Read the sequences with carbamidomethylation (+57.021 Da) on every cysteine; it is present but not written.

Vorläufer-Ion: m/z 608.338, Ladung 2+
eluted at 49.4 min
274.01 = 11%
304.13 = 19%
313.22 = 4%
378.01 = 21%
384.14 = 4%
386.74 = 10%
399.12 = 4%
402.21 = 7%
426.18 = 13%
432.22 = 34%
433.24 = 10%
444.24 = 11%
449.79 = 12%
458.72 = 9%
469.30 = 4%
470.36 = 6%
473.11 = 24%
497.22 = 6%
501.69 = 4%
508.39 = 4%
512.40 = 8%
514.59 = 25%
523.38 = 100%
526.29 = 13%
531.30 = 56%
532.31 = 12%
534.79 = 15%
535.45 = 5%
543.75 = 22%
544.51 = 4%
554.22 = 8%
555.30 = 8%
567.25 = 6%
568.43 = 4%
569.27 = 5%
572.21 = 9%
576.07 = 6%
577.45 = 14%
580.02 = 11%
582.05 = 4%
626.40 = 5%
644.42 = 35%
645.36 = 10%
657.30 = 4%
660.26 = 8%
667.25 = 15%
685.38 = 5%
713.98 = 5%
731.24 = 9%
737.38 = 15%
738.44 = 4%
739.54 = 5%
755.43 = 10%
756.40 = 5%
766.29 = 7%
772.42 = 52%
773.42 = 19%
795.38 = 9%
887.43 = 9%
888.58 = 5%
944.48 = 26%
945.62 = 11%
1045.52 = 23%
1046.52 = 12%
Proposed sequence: GLTGDQIVKRE (firm, 99%)
Share of listed intensity explained: 65% | Cleavages seen: 10 of 10 | Protein's organism: Schizosaccharomyces pombe | Residues the ladder does not order: none
Explained peaks:
- 304.13: y2
- 386.74: y6++
- 426.18: b5-H2O
- 432.22: y3
- 433.24: y3 M+1
- 444.24: b5 or y7++
- 523.38: y9++
- 531.30: y4
- 532.31: y4 M+1
- 534.79: b10++
- 554.22: b6-H2O
- 555.30: b6-NH3
- 572.21: b6
- 580.02: y10++
- 626.40: y5-H2O
- 644.42: y5
- 645.36: y5 M+1
- 657.30: a7
- 667.25: b7-H2O
- 685.38: b7
- 755.43: y6-NH3
- 766.29: b8-H2O
- 772.42: y6
- 773.42: y6 M+1
- 887.43: y7
- 888.58: y7 M+1
- 944.48: y8
- 945.62: y8 M+1
- 1045.52: y9
- 1046.52: y9 M+1

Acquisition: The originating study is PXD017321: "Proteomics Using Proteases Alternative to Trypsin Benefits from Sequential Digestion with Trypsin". Organism of origin: Schizosaccharomyces pombe OY26. Sample details: strain: oy26; material: whole cell lysate; extract: in-gel digest with GluC. The proteins had been digested by Glu-C. Setup: LTQ Orbitrap Elite, CID. Fragment tolerance: 0.5 m/z.